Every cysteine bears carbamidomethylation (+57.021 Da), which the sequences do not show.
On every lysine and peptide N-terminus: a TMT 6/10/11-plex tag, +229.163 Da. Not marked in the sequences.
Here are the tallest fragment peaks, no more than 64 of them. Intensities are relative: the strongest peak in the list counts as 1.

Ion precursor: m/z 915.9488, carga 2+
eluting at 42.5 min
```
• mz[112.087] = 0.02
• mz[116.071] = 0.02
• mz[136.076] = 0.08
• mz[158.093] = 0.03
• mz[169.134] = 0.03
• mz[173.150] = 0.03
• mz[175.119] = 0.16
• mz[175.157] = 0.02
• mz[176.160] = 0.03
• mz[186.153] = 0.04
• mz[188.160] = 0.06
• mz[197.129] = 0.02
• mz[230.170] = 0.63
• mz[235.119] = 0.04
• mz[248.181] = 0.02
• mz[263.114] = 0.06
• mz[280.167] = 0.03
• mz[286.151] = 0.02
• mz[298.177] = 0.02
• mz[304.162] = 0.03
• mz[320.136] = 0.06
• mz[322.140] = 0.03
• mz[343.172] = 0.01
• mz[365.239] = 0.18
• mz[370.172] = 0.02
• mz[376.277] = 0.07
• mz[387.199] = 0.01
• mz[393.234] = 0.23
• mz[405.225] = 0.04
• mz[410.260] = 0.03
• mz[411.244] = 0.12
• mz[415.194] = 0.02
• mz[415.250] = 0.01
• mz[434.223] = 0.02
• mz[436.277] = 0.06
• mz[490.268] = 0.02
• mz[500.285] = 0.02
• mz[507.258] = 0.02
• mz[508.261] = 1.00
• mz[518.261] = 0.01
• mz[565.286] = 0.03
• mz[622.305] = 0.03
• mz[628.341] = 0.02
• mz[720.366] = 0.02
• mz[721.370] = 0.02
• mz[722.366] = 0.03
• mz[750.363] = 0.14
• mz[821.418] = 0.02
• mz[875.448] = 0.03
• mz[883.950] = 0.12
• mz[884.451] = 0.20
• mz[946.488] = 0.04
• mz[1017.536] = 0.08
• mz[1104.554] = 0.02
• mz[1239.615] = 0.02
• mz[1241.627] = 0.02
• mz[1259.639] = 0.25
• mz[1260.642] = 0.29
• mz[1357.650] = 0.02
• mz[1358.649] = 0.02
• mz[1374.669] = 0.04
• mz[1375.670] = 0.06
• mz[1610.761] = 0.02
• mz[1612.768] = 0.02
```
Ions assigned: {"y1": 175.12, "y2": 304.16, "b1": 393.23, "b2": 508.26, "b3": 565.29, "b4": 622.31, "b5": 750.36, "b7": 946.49, "b9": 1104.55, "y1-NH3": 158.09, "y2-H2O": 286.15, "y3-CH4SO": 387.20, "y4-CH4SO": 500.29, "y6-CH4SO": 720.37, "y7-CH4SO": 821.42, "y9-CH4SO": 1017.54, "y12-CH4SO": 1259.64, "y13-CH4SO": 1374.67, "a1": 365.24, "a5": 722.37, "precursor-CH4SO^2": 883.95, "PV-CO internal": 169.13, "PV internal": 197.13, "PVT-H2O internal": 280.17, "PVT internal": 298.18, "TGY internal": 322.14, "PVTGY internal": 518.26, "immonium R-NH3": 112.09, "immonium Y": 136.08, "whole tag": 230.17, "precursor-CH4SO^2 isotope": 884.45, "y12-CH4SO isotope": 1260.64, "y13-CH4SO isotope": 1375.67}
Plausible peptides: {"YDGGQPVTGYLM[Oxidation]ER": 0.99}
Molecular formula: C77[13C]4H124N19[15N]O26S
Theoretical neutral mass: 1829.8821 Da
Precursor mass error: +0.5 ppm
Matched intensity: 79%
Bonds covered: 9 of 13
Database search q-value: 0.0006
Protein match: Myosin-binding protein C, fast-type (Mybpc2, Q5XKE0)
Protein's organism: Mus musculus
Measured neutral mass: 1829.883 Da

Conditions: The sample material stems from Mus musculus. The sample: strain: C57BL/6 background; material: tibialis anterior muscle; health: mixed: healthy and Duchenne muscular dystrophy models; time: 80 weeks of age; multiplexed genotypes: wild type, mdx, mdx52 (3 mice each); fraction: IEF fraction 23. Digestion protease: trypsin. Recorded with HCD fragmentation (instrument: Q Exactive).